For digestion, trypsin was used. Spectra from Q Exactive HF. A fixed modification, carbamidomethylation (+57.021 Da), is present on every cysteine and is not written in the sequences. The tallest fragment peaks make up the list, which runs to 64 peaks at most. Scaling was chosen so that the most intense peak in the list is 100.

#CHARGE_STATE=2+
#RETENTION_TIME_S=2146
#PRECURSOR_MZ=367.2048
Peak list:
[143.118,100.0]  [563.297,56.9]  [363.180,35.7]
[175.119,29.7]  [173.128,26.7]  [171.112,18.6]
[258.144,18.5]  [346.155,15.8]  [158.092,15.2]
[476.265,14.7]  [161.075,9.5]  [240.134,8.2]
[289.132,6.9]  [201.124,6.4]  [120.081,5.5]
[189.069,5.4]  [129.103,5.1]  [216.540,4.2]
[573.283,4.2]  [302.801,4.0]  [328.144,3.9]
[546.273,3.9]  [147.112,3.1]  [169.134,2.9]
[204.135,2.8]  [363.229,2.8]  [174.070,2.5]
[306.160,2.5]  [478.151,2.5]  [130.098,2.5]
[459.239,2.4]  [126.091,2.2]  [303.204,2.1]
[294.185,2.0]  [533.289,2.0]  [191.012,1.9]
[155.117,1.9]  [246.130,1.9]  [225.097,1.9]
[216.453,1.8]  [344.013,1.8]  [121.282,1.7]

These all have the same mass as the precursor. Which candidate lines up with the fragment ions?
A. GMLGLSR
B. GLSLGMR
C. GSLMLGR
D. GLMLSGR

B, i.e. GLSLGMR.

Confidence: 99%
What each peak is: 143.118: a2; 158.092: y1-NH3; 161.075: int(GM-CO); 171.112: b2; 173.128: int(LS-CO); 175.119: y1; 189.069: int(GM); 201.124: int(LS); 240.134: b3-H2O; 258.144: b3; 289.132: y2-NH3; 306.160: y2; 346.155: y3-NH3; 363.180: y3; 459.239: y4-NH3; 476.265: y4; 546.273: y5-NH3; 563.297: y5